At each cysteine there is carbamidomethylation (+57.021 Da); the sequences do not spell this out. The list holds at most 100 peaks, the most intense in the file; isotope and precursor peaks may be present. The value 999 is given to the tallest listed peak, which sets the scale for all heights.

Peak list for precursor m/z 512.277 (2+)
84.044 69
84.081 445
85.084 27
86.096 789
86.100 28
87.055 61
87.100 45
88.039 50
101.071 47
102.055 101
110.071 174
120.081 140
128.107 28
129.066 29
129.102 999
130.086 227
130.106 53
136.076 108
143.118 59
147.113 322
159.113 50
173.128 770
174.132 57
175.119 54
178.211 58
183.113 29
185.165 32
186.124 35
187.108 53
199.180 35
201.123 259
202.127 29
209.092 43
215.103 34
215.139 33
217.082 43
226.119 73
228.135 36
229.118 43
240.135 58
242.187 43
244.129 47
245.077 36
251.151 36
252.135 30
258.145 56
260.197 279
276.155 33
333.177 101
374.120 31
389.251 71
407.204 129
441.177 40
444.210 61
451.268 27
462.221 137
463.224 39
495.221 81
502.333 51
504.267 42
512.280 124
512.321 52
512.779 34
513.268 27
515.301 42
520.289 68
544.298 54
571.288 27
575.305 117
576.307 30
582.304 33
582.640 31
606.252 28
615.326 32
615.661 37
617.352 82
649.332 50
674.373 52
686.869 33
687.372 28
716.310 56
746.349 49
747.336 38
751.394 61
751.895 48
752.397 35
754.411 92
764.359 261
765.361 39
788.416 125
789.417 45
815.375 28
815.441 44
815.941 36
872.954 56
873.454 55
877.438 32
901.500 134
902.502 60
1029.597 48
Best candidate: KDN[Deamidated]IEYLK - 75% or KDNIEYLK isolated at M+1 - 15%
The extra dalton could be deamidation or an isotope peak.
Neutral mass: 1022.539 Da
Annotation (first sequence): 147.113 is y1, 260.197 is y2, 244.129 is b2, 877.438 is b7, 129.102 is y1-18, 130.086 is y1-17, 242.187 is y2-18, 226.119 is b2-18, 512.280 is precursor^2, 84.044 is E-18 immonium, 84.081 is K-17 immonium, 86.096 is L/I immonium, 88.039 is D immonium, 102.055 is E immonium, 136.076 is Y immonium, 85.084 is K-17 immonium 13C, 87.100 is L/I immonium 13C, 130.106 is y1-18 13C, 512.779 is precursor^2 13C

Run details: This sample is of Borreliella burgdorferi origin. Conditions of this sample: run type: fraction series; strain: B31-5A4; extract: total proteome, high pH reversed-phase fractionation; fraction: fraction 10.